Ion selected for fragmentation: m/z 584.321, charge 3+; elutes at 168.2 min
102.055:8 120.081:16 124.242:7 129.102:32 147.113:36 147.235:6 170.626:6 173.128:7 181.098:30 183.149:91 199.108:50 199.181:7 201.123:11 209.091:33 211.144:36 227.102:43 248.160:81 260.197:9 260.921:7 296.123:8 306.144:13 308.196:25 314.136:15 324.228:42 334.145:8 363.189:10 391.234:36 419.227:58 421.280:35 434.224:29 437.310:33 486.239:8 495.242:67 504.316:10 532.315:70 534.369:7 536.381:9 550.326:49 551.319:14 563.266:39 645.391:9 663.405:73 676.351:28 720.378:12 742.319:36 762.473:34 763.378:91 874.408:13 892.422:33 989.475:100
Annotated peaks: y1+ +K (147.113), y2+ +T (248.160), y3+ +D (363.189), y4+ +A (434.224), y5+ +E (563.266), y6+ +L (676.351), y7+ +S (763.378), y8+ +E (892.422), y9+ +P (989.475), y9++ (495.242), b2+ +EP (227.102), b5+ +PII (550.326), b6+ +I (663.405), b7+ +V (762.473), y1-H2O+ (129.102), y8-H2O+ (874.408), y9-H2O++ (486.239), b2-H2O+ (209.091), b3-H2O+ (306.144), b4-H2O+ (419.227), b5-H2O+ (532.315), b6-H2O+ (645.391), a1+ (102.055), a2+ (199.108), SL-CO internal (173.128), PI-CO internal (183.149), SL internal (201.123), PI internal (211.144), PES-H2O internal (296.123), PPI internal (308.196), PES internal (314.136), PII internal (324.228), PPII internal (421.280), PIII internal (437.310), PIIIV internal (536.381)
Potential peptides:
#1 EPPIIIVPESLEADTK: confident, 99%
Modifications: none
Theoretical neutral mass: 1749.9400 Da
Share of listed intensity explained: 86%
Bonds covered: 12 of 15
Source protein: Histone-lysine N-methyltransferase SETD2 (SETD2, Q9BYW2)
Taxon: Homo sapiens

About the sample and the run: Taxonomy: Homo sapiens. Recorded for this sample: method: Q Exactive, LC-MS/MS. Enzyme: trypsin. Fragmented by HCD.